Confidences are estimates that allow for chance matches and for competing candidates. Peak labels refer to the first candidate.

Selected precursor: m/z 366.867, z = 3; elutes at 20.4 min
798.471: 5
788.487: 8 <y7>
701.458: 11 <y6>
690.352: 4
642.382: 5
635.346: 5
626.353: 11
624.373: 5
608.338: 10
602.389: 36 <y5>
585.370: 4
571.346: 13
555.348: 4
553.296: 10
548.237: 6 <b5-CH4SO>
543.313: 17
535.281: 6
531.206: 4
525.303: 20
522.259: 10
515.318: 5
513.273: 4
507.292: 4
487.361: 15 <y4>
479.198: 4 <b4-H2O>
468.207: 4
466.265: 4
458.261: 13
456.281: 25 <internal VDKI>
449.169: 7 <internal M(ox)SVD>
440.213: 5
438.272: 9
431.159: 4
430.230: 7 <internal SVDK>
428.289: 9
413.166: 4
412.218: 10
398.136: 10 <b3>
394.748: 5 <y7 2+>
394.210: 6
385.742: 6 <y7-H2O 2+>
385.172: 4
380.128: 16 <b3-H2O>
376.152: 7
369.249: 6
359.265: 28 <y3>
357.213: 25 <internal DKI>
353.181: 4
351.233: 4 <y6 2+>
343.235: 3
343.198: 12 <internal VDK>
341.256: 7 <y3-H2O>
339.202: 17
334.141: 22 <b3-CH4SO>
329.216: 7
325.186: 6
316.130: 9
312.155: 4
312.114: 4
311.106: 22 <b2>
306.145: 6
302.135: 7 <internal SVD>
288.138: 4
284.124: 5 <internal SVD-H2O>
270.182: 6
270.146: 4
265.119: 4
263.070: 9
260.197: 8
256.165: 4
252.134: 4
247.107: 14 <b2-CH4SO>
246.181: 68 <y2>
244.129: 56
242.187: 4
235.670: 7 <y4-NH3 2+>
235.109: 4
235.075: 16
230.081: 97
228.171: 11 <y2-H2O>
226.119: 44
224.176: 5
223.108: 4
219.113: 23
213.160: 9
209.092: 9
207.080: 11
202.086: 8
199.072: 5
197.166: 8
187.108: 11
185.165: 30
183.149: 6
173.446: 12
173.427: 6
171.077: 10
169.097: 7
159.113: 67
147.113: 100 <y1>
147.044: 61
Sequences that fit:
- YM(ox)SVDKIVK, probability 0.99
Modified residues: oxidation on M2 | Chemical formula: C49H83N11O15S | Theoretical neutral mass: 1097.5791 Da | Backbone bonds with an ion: 7 of 8 | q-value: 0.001 | Source protein: Electron transfer flavoprotein small subunit (etfB1, Q188I4) | Precursor neutral mass: 1097.579 Da

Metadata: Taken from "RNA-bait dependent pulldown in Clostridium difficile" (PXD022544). The sample derives from Clostridioides difficile 630. Experimental condition: strain: 630; material: cell lysate; extract: RNA-bait pull-down eluate (streptavidin beads). The sample was digested using trypsin. How were the spectra acquired? On Orbitrap Fusion, using HCD.